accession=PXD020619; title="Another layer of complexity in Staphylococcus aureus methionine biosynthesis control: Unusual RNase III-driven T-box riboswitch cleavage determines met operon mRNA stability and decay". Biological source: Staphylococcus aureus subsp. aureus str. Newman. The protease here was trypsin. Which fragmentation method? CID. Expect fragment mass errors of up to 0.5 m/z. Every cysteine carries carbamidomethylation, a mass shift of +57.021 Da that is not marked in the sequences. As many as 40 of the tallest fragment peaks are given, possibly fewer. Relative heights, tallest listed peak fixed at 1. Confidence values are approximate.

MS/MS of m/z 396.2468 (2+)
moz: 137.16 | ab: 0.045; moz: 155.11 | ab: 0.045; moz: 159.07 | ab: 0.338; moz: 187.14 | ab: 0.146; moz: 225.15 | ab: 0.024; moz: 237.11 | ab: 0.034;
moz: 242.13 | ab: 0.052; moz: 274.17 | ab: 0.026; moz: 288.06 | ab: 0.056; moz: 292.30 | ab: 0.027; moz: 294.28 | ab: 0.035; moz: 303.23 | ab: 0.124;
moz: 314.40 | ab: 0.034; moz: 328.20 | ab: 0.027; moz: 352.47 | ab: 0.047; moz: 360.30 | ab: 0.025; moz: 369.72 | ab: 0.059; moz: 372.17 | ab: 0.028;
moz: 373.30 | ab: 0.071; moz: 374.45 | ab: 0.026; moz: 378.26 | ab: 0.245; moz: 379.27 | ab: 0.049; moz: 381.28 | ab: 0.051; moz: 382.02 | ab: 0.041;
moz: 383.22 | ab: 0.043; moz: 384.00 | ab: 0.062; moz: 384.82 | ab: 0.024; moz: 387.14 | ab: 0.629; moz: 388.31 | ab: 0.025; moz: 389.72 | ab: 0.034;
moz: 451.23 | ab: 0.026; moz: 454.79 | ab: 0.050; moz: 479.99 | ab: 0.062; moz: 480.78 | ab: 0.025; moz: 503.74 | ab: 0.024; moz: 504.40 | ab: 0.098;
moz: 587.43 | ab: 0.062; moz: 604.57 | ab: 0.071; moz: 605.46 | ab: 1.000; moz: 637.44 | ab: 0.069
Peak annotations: {"155.11": "y1 +K(+8)", "292.30": "y2 +H", "504.40": "y4 +LV", "605.46": "y5 +T", "303.23": "y5++", "187.14": "b2 +SV", "637.44": "b6", "137.16": "y1-H2O", "274.17": "y2-H2O", "587.43": "y5-H2O", "383.22": "b4-H2O", "159.07": "a2", "387.14": "prec-H2O++"}
Shortlist: {"SVTLVHK(+8)": "secure"}
Theoretical neutral mass: 790.4792 Da
Mass error: -0.2 ppm
Explained intensity: 67%
Bond coverage: 4 of 6
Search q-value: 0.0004
From protein: Isocitrate dehydrogenase [NADP] (icd, P65099)